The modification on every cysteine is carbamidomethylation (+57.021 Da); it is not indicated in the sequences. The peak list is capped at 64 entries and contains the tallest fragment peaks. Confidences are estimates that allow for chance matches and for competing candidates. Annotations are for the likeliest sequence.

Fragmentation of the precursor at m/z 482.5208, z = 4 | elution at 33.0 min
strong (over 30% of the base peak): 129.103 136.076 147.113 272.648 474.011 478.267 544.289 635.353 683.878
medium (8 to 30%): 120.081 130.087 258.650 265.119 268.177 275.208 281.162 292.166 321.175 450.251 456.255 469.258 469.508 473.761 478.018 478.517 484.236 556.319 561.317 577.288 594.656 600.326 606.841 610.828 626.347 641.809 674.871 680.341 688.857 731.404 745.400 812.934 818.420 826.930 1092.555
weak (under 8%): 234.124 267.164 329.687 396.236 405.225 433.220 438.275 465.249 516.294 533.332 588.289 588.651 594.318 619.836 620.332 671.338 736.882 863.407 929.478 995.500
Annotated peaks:
| m/z | ion |
|---|---|
| 147.113 | y1+ +K |
| 275.208 | y2+ +K |
| 438.275 | y3+ +Y |
| 556.319 | y8++ |
| 606.841 | y9++ +T |
| 635.353 | y10++ +G |
| 683.878 | y11++ +P |
| 456.255 | y11+++ |
| 600.326 | y14+++ +RFE |
| 561.317 | b4+ |
| 281.162 | b4++ |
| 329.687 | b5++ +P |
| 688.857 | b11++ |
| 745.400 | b12++ +L |
| 826.930 | b13++ +Y |
| 594.318 | b14+++ +K |
| 129.103 | y1-H2O+ |
| 130.087 | y1-NH3+ |
| 626.347 | y10-H2O++ |
| 674.871 | y11-H2O++ |
| 812.934 | y13-H2O++ |
| 268.177 | b2-NH3+ |
| 544.289 | b4-NH3+ |
| 272.648 | b4-NH3++ |
| 321.175 | b5-NH3++ |
| 680.341 | b11-NH3++ |
| 736.882 | b12-NH3++ |
| 818.420 | b13-NH3++ |
| 478.018 | parent-H2O++++ |
| 478.267 | parent-NH3++++ |
| 292.166 | internal YK |
| 433.220 | internal RFE |
| 120.081 | imm F |
| 136.076 | imm Y |
| 478.517 | parent-NH3++++ isotope |
| 594.656 | b14+++ isotope |
Candidate: KRFEPGTQRFELYKK (99%)
Formula: C89H139N25O23
Calculated monoisotopic mass: 1926.0476 Da
Error: +3.4 ppm
Matched intensity: 71%
From protein: MOB kinase activator 3C (MOB3C, Q70IA8)
Location: 19-33

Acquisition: Organism of origin: Homo sapiens. Enzyme used for proteolysis: trypsin. How were the ions fragmented? By HCD.